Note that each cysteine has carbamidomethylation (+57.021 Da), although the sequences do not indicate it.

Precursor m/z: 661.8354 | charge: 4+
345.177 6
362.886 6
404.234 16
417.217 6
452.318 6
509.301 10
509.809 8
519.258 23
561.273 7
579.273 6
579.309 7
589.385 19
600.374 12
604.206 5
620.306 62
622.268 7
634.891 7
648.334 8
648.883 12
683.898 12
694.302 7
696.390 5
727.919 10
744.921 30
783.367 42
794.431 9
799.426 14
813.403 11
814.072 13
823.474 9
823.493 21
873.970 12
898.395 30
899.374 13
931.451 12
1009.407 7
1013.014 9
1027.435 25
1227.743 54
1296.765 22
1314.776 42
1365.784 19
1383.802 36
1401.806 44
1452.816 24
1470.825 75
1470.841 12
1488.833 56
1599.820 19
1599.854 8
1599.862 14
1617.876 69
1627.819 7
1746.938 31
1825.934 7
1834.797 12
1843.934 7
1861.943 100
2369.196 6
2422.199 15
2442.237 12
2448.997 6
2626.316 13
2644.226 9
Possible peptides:
1) PKLIHPHPPPISSSEEDYTDKAW (0.99)
Mods: none | Theoretical neutral mass: 2643.2969 Da | Error: +5.9 ppm | Intensity explained: 74% | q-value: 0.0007 | Measured neutral mass: 2643.312 Da | Residues whose order the peaks leave open: P1-I4, P6-H7, P10-I11
Fragment assignments: 1861.943 [b17]; 1470.825 [b14-H2O]; 1617.876 [b15]; 620.306 [y5]; 1488.833 [b14]; 1227.743 [b11]; 1401.806 [b13]; 1314.776 [b12]; 783.367 [y6]; 1383.802 [b13-H2O]; 1746.938 [b16]; 898.395 [y7]; 744.921 [b14++]; 1027.435 [y8]; 519.258 [y4]; 1296.765 [b12-H2O]; 823.493 [b7]; 589.385 [b5]; 404.234 [y3]; 2422.199 [b22-H2O]; 1599.862 [b15-H2O]; 814.072 [b22+++]; 648.883 [b12-H2O++]; 873.970 [b16++]; 509.301 [b9++]; 1013.014 [b18++]; 1009.407 [y8-H2O]; 622.268 [y10++]; 1843.934 [b17-H2O]; 452.318 [b4]; 345.177 [int(TDK)]; 2369.196 [b21]

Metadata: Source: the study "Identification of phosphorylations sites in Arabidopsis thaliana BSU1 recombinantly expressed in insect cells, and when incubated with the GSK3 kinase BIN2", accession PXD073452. Source species: Arabidopsis thaliana. Cleavage enzyme: chymotrypsin.